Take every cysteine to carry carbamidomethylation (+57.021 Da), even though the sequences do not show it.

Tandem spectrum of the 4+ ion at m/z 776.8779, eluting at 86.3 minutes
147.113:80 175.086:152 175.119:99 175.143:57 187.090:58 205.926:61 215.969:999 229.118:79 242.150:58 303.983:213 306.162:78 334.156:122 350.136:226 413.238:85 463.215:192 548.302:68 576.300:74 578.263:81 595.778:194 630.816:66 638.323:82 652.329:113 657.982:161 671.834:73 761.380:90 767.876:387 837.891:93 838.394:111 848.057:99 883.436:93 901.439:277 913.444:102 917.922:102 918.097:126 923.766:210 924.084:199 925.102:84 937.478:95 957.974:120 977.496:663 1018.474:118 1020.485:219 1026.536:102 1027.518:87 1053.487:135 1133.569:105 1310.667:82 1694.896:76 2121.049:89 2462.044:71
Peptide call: KM(ox)DEYVASLHLPTFDAHLTELSDEQAK
How sure: 0.90
Mods: oxidation on M2; Theoretical neutral mass: 3103.4808 Da; Explained intensity: 22%; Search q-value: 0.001; From protein: Adenosylhomocysteinase-like 2b (ahcyl2b, Q6PC06); Organism: Danio rerio; Neutral mass: 3103.482 Da
Peaks accounted for:
147.113 80 y1
175.086 152 ?
175.119 99 ?
175.143 57 ?
187.090 58 ?
205.926 61 ?
215.969 999 ?
229.118 79 ?
242.150 58 ?
303.983 213 ?
306.162 78 ?
334.156 122 ?
350.136 226 ?
413.238 85 ?
463.215 192 internal EYVA
548.302 68 ?
576.300 74 ?
578.263 81 ?
595.778 194 b10²⁺
630.816 66 ?
638.323 82 ?
652.329 113 b11²⁺
657.982 161 b17³⁺
671.834 73 ?
761.380 90 ?
767.876 387 ?
837.891 93 ?
838.394 111 ?
848.057 99 ?
883.436 93 ?
901.439 277 y16²⁺
913.444 102 ?
917.922 102 ?
918.097 126 ?
923.766 210 ?
924.084 199 ?
925.102 84 ?
937.478 95 ?
957.974 120 y17²⁺
977.496 663 ?
1018.474 118 ?
1020.485 219 y9
1026.536 102 ?
1027.518 87 ?
1053.487 135 b9
1133.569 105 y10
1310.667 82 ?
1694.896 76 ?
2121.049 89 ?
2462.044 71 ?

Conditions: The sample comes from Danio rerio. Conditions of this sample: material: photoreceptor outer segments (retina); genotype: bbs1 knockout; time: adult, 5 months; extract: sucrose gradient enriched outer segments. Proteins were proteolysed with trypsin. Acquisition details: instrument Q Exactive HF, fragmentation HCD.